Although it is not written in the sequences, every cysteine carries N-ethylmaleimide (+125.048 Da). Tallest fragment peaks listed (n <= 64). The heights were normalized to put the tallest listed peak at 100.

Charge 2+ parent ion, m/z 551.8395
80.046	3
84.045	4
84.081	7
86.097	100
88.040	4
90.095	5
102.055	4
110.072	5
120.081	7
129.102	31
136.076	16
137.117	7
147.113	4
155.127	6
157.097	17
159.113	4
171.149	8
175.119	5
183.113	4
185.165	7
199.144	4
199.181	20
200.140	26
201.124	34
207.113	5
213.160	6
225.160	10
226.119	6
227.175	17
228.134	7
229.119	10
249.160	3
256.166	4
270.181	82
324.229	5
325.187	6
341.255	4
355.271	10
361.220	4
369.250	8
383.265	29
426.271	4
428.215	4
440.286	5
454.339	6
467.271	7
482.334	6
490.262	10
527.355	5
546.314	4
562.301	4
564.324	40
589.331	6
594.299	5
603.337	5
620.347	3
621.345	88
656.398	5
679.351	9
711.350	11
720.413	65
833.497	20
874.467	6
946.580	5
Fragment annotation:
155.13 → y1 +K(+8)
467.27 → y5
564.32 → y6 +P
621.35 → y7 +G
720.41 → y8 +V
833.50 → y9 +L
946.58 → y10 +L
157.10 → b2 +GV
270.18 → b3 +L
383.27 → b4 +L
482.33 → b5 +V
137.12 → y1-H2O
546.31 → y6-H2O
603.34 → y7-H2O
129.10 → a2
355.27 → a4
454.34 → a5
185.17 → int VL-CO
199.18 → int LL-CO
213.16 → int VL
227.18 → int LL
86.10 → immonium L/I
Proposed sequence: GVLLVGPPGTGK(+8)
Reliability: 0.99
Competing matches: -
PTMs: a heavy SILAC label on K12
Formula: C44[13C]6H87N11[15N]2O14
Calculated mass: 1101.6637 Da
Cleavages seen: 7 of 11
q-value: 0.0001
Source protein: ATP-dependent zinc metalloprotease YME1L (YME1L, F3YDF1)
Residues: 339-350
Taxon: Drosophila melanogaster
Measured neutral mass: 1101.664 Da
Order not shown by the fragments: G1-V2, P8-G11

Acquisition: Material from Drosophila melanogaster was analysed. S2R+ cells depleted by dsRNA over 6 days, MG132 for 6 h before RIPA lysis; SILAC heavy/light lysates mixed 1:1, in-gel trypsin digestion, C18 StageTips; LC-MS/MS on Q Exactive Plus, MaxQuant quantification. Protease used: trypsin. Tandem mass spectra were obtained on Q Exactive Plus by means of HCD fragmentation.